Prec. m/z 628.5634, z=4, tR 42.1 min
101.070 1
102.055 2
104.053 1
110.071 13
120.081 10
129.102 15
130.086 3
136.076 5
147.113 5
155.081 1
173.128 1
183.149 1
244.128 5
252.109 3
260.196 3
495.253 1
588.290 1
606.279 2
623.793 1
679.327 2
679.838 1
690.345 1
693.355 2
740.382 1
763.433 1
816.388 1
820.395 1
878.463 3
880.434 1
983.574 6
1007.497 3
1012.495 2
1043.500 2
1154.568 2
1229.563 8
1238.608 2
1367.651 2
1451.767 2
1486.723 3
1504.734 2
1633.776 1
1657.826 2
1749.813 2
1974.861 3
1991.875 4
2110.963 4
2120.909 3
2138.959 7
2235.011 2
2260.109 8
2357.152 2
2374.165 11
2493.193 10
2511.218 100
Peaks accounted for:
147.113: y1 +K
260.196: y2 +L
763.433: y6
878.463: y7 +D
1007.497: y8 +E
1154.568: y9 +F
816.388: y13++
2260.109: y20
2374.165: y21 +N
252.109: b2 +HN
880.434: b9
1043.500: b10 +Y
1229.563: b12 +GE
679.327: b13++ +K
1504.734: b14 +F
1633.776: b15 +E
1991.875: b18 +DEN
2138.959: b19 +F
129.102: y1-H2O
130.086: y1-NH3
495.253: y8-H2O++
2357.152: y21-NH3
606.279: b12-H2O++
1486.723: b14-H2O
1974.861: b18-NH3
2120.909: b19-H2O
2235.011: b20-NH3
2110.963: a19
2511.218: precursor
102.055: immonium E
110.071: immonium H
120.081: immonium F
136.076: immonium Y
Match: HNGTGGRSIYGEKFEDENFILK [99%]
Molecular formula: C111H167N31O36
Calculated mass: 2510.2190 Da
Mass error: +2.2 ppm
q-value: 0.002
From protein: Peptidyl-prolyl cis-trans isomerase A (Ppia, P17742)
Location: 70-91
Neutral mass: 2510.224 Da
Order taken from the database: G3-I9, G11-E12, E17-N18

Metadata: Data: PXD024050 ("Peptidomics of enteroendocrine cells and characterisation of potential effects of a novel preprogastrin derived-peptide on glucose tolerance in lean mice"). Taxon: Mus musculus. No enzymatic digestion preceded the measurement of these peptides. What were the spectra measured on? Q Exactive.